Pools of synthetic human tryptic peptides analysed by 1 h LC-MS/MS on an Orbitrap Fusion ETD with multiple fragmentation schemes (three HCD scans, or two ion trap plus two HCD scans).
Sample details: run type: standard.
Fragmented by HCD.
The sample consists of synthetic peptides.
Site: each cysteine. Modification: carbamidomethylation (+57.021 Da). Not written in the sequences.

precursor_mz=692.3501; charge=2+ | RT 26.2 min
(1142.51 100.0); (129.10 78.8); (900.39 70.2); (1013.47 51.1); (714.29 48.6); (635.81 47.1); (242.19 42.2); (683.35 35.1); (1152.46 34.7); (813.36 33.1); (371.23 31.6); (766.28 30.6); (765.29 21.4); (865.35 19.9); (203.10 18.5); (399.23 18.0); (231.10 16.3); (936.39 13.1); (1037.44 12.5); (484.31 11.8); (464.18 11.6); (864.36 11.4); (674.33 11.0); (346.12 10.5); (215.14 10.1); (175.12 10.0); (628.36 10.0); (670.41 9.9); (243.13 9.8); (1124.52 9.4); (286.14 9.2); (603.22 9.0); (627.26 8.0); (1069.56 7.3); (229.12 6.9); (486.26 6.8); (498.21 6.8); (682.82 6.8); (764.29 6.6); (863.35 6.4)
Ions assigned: 175.12: y1, 498.21: y3, 627.26: y4, 714.29: y5, 813.36: y6, 900.39: y7, 1013.47: y8, 1142.51: y9, 635.81: y10(2+), 242.19: b2, 371.23: b3, 484.31: b4, 670.41: b6, 683.35: precursor-H2O(2+), 215.14: internal-EL-CO, 243.13: internal-EL
Leading candidate: LKELSVSECYR
Confidence in the match: 99%
Other contenders: none close
Chemical formula: C59H98N16O20S
Error: -0.5 ppm
Bonds covered: 9 of 10
Measured neutral mass: 1382.686 Da